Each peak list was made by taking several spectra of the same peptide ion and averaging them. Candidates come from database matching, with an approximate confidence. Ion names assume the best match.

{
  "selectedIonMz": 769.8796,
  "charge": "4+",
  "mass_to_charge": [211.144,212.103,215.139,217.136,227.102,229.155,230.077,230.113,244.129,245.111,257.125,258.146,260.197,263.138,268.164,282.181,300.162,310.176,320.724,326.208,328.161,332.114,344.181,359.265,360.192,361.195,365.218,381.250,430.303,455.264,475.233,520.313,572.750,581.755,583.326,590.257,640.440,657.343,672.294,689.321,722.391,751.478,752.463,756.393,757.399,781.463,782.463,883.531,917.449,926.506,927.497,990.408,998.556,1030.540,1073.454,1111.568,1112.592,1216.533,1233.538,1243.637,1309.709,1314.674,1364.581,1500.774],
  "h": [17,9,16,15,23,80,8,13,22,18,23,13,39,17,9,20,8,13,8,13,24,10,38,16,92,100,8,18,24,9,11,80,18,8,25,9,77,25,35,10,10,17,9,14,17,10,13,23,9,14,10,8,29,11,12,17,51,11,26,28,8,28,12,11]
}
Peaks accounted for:
mz,ion
640.440,y6
1112.592,y10
260.197,y2
672.294,b7-NH3
998.556,y9
1243.637,y11
1314.674,y12
1233.538,b13
430.303,y4
328.161,b4
257.125,b3
883.531,y8
244.129,int(TAA)
282.181,int(PIA)
381.250,int(PIAV)
751.478,y7-NH3
359.265,y3
258.146,int(SVA)
1073.454,b11-H2O
1364.581,b14
475.233,b5
1500.774,y14
689.321,b7
590.257,b6
300.162,a4
990.408,b10
320.724,y6++
Candidate sequences:
1) AANAFDVDGETAAMLVSVAMNDDQPIAVLK (near certain, 99%)
PTMs: none
Formula: C132H214N34O46S2
Calculated mass: 3075.4893 Da
Explained intensity: 42%
Cleavages seen: 18 of 29
From protein: Multiphosphoryl transfer protein (fruB, P69811)
Position in protein: 220-249
Organism: Escherichia coli
Order not fixed by the main ion series: A1-N3, D8-E10, T11-A13, L15-V16, S17-V18, D23-Q24, P25-I26, L29-K30

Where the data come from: The sample analysed here came from Escherichia coli. Fragmentation type: HCD.